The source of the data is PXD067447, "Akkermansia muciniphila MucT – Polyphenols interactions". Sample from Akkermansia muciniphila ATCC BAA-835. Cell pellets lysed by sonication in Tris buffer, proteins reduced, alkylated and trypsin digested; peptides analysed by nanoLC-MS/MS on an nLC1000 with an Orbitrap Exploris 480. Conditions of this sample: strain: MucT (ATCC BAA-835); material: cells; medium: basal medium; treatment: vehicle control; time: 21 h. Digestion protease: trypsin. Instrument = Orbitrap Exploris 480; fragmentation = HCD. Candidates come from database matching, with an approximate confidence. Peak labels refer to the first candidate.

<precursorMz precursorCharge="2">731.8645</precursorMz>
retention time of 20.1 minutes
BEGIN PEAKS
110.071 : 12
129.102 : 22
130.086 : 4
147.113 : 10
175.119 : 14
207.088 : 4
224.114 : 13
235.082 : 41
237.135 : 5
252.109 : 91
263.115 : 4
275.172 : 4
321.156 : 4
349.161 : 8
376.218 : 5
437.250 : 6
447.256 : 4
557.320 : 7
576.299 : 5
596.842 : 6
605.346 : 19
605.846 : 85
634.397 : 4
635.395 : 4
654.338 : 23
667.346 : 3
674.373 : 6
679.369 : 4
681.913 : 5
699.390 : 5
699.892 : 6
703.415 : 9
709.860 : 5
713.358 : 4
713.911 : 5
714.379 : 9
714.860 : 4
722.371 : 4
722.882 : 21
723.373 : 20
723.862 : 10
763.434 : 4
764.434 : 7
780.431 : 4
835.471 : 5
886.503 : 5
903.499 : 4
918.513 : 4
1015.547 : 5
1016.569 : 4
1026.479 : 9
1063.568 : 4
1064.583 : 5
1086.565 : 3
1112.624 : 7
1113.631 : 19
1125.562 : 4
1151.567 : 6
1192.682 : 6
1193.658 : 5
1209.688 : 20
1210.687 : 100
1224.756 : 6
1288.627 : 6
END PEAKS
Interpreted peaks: -
Likeliest peptide: no peptide assigned
Measured neutral mass: 1461.714 Da